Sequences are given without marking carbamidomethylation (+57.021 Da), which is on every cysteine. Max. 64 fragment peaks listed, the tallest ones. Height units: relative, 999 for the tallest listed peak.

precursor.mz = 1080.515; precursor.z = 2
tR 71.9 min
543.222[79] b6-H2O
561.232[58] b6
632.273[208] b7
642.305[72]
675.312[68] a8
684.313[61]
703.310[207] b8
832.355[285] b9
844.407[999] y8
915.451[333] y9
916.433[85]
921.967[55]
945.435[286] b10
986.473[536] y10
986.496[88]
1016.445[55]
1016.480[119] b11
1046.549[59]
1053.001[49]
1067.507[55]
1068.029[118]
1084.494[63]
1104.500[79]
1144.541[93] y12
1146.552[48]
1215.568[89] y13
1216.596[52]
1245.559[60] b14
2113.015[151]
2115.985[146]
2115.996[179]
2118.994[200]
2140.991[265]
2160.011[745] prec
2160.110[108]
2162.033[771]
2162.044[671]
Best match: AATMDAAAELASAAAPDDALDAK
Confidence: 90%
PTMs: none; Calculated mass: 2159.0052 Da; Share of listed intensity explained: 55%; Cleavages seen: 9 of 22; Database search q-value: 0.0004; Precursor neutral mass: 2159.015 Da; Order not shown by the fragments: A1-A6, S12-A13, P16-K23

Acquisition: The protease used was trypsin. Acquisition was done on timsTOF HT.